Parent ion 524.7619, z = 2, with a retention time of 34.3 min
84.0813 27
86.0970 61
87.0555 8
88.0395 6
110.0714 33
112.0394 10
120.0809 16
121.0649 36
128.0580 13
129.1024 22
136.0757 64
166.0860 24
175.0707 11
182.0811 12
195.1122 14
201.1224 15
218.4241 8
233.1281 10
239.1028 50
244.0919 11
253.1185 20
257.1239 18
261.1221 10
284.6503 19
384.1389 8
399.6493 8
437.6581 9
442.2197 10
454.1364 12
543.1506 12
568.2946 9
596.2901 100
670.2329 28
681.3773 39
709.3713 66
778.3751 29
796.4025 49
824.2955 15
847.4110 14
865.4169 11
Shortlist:
1. SQRSHLSSF, firm
Mods: none | Elemental formula: C44H69N15O15 | Monoisotopic mass: 1047.5098 Da | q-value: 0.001 | Protein match: Rap guanine nucleotide exchange factor 1 (RAPGEF1, Q13905) | Protein positions: 5-13 | Protein's organism: Homo sapiens | Measured neutral mass: 1047.509 Da
Annotation: y1 (166.0860) | y2 (253.1185) | b5 (596.2901) | b6 (709.3713) | b7 (796.4025) | b8++ (442.2197) | b8-H2O (865.4169) | a5 (568.2946) | a6 (681.3773) | int. SS (175.0707) | int. LS (201.1224) | immonium L/I (86.0970) | immonium H (110.0714) | immonium F (120.0809)

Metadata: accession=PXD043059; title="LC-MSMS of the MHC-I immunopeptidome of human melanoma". In terms of species, the sample is from Homo sapiens. Conditions of this sample: extract: MHC class I immunoprecipitated peptides. The workflow contained no protease digestion step. Instrument used: orbitrap.